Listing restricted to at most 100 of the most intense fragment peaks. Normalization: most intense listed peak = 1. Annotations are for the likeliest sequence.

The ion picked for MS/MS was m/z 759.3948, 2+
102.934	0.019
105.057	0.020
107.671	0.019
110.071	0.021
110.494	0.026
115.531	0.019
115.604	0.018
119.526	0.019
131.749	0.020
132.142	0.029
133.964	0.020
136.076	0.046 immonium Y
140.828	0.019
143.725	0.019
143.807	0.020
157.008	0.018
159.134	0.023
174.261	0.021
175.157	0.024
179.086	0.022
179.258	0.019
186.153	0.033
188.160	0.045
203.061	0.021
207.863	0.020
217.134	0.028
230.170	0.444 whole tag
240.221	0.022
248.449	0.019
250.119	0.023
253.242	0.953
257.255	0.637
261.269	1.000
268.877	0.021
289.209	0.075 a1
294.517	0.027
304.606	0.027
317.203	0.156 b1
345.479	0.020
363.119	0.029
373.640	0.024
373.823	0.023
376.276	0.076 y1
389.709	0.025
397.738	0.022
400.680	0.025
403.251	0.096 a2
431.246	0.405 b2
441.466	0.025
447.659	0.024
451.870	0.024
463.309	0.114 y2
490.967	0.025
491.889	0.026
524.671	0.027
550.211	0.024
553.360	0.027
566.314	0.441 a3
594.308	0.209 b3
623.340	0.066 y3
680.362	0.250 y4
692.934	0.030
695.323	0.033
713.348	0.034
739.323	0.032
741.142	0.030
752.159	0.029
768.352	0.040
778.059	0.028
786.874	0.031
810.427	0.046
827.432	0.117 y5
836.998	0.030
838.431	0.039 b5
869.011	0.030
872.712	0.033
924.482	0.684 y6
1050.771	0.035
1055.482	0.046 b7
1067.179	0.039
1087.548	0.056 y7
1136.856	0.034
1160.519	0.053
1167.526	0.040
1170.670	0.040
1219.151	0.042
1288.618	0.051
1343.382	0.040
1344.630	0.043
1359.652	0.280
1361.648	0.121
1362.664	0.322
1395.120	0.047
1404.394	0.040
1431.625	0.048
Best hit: [TMT6plex]-SNYPFGC[Carbamidomethyl]SK[TMT6plex] (0.99)
Modifications: a TMT 6/10/11-plex tag on the N-terminus, carbamidomethylation on C7 and a TMT 6/10/11-plex tag on K9 | Calculated monoisotopic mass: 1516.7750 Da | Mass error: +0.0 ppm | Intensity explained: 38% | Bonds covered: 8 of 8 | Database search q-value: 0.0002

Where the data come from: Material from Mytilus galloprovincialis was analysed. Conditions of this sample: run type: fraction series; material: gills; mixed conditions: control, solvent control (acetone) and TDCPP 10 µg/L at 7 and 28 days; extract: high pH reversed-phase peptide fraction; fraction: fraction 6. Digestion enzyme: trypsin. MS instrument: LTQ Orbitrap Elite.